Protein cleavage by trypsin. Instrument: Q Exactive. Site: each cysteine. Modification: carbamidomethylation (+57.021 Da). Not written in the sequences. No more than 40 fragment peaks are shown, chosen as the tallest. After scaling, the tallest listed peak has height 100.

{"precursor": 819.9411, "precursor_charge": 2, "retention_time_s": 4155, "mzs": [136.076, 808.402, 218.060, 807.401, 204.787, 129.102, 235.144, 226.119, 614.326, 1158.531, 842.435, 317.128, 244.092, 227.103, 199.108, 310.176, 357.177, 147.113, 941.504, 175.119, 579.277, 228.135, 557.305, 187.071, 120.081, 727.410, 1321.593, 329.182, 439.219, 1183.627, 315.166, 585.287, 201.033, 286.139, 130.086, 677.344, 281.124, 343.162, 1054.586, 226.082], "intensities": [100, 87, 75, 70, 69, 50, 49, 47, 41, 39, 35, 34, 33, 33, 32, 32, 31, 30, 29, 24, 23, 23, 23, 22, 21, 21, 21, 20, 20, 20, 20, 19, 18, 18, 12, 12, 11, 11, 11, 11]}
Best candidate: LGGEVELVDLGPQQGK
Assignment confidence: very strong
Close rivals: n/a
Mods: none
Molecular formula: C71H119N19O25
Theoretical neutral mass: 1637.8625 Da
Share of listed intensity explained: 35%
Backbone bonds with an ion: 10 of 15
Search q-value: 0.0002
Measured neutral mass: 1637.868 Da
Ion assignments: {"y(1)-18": 129.102, "y(1)-17": 130.086, "y(1)": 147.113, "internal-GGE-18": 226.082, "b(3)": 228.135, "internal-GGE": 244.092, "internal-GEV": 286.139, "y(3)-17": 315.166, "a(4)": 329.182, "internal-GGEV": 343.162, "b(4)": 357.177, "y(5)": 557.305, "b(6)": 585.287, "y(6)": 614.326, "y(7)": 727.410, "y(8)": 842.435, "y(9)": 941.504, "y(10)": 1054.586, "y(11)": 1183.627}